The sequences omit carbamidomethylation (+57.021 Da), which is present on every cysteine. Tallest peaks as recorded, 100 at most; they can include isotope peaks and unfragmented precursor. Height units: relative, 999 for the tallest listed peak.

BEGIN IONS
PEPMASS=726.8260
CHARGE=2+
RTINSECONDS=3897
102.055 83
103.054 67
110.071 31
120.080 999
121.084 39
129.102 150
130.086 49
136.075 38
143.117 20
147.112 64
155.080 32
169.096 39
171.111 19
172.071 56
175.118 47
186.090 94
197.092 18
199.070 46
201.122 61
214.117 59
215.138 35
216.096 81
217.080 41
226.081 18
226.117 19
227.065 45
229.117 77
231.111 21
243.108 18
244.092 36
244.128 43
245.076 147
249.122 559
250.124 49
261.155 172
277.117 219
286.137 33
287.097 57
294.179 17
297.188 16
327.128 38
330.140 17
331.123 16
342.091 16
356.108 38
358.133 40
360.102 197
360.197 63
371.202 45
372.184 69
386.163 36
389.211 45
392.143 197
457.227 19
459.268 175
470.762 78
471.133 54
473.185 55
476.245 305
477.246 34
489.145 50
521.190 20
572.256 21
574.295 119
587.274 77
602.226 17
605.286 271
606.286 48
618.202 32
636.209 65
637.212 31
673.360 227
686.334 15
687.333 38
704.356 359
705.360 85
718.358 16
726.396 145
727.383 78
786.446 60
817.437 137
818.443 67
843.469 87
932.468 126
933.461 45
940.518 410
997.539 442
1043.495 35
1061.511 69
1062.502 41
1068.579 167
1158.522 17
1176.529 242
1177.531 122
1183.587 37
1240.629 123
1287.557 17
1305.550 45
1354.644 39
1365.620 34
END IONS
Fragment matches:
102.055 imm(E)
120.080 imm(F)
121.084 imm(F) iso1
129.102 y1-H2O
130.086 y1-NH3
147.112 y1
199.070 internal ES-H2O
201.122 internal DI-CO
216.096 internal SQ
217.080 internal ES
227.065 internal ED-H2O
229.117 internal DI
243.108 internal QN
244.128 y2-NH3
245.076 internal ED
249.122 a2
250.124 a2 iso1
261.155 y2
277.117 b2
330.140 internal SQN
342.091 internal DED-H2O
360.102 internal DED
371.202 y3-H2O
372.184 y3-NH3
389.211 y3
392.143 b3
457.227 internal EDIV
473.185 internal DEDI
476.245 y4
477.246 y4 iso1
489.145 internal EDED
521.190 b4
587.274 y5-H2O
605.286 y5
606.286 y5 iso1
618.202 b5-H2O
636.209 b5
637.212 b5 iso1
686.334 y6-H2O
687.333 y6-NH3
704.356 y6
705.360 y6 iso1
817.437 y7
818.443 y7 iso1
932.468 y8
1043.495 y9-H2O
1061.511 y9
1158.522 y10-H2O
1176.529 y10
1177.531 y10 iso1
1287.557 y11-H2O
Candidate: FEDEDIVESQNK
Estimated confidence: near certain
Alternative assignments: none found
PTMs: none
Calculated monoisotopic mass: 1451.6416 Da
Mass error: -2.9 ppm
Backbone bonds with an ion: 10 of 11
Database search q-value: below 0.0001
Protein: Microtubule-associated protein futsch,Electromotor neuron-associated protein 2 (MEDL_48354, A0A8S3TQ29)
Taxon: Mytilus edulis
Observed mass: 1451.637 Da
Order not shown by the fragments: F1-E2

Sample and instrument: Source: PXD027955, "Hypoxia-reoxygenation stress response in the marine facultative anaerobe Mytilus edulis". Material from Mytilus edulis was analysed. The sample: material: digestive gland mitochondria; extract: phosphoprotein enrichment; treatment: hypoxia-reoxygenation (10 min anoxia, 15 min reoxygenation). The digesting enzyme was trypsin. Mass spectrometer: Q Exactive.